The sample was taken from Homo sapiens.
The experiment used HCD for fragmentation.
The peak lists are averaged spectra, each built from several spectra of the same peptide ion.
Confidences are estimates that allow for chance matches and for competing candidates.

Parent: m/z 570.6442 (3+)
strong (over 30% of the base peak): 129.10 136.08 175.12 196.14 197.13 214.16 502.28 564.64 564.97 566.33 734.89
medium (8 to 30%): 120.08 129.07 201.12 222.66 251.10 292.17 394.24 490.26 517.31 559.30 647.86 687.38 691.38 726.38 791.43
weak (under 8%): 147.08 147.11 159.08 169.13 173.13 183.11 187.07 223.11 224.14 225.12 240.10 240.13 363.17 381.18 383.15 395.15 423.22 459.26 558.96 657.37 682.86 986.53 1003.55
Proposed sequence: QISSYKSEITELRR (secure, 99%)
Calculated monoisotopic mass: 1708.9108 Da; Share of listed intensity explained: 67%; Backbone bonds with an ion: 9 of 13; Source protein: Keratin, type I cytoskeletal 10 (KRT10, P13645); Protein positions: 357-370; Residues whose order the peaks leave open: S7-E8, I9-E11, L12-R13
Assignments: 175.12 y1; 222.66 y3^2+; 394.24 y6^2+; 1003.55 y8; 502.28 y8^2+; 566.33 y9^2+; 647.86 y10^2+; 691.38 y11^2+; 734.89 y12^2+; 490.26 y12^3+; 791.43 y13^2+; 657.37 y5-NH3; 986.53 y8-NH3; 682.86 y11-NH3^2+; 726.38 y12-NH3^2+; 224.14 b2-H2O; 225.12 b2-NH3; 214.16 a2; 564.64 precursor-H2O^3+; 564.97 precursor-NH3^3+; 173.13 internal-IS-CO; 183.11 internal-IS-H2O; 201.12 internal-IS; 223.11 internal-SY-CO; 251.10 internal-SY; 292.17 internal-YK; 136.08 imm. Y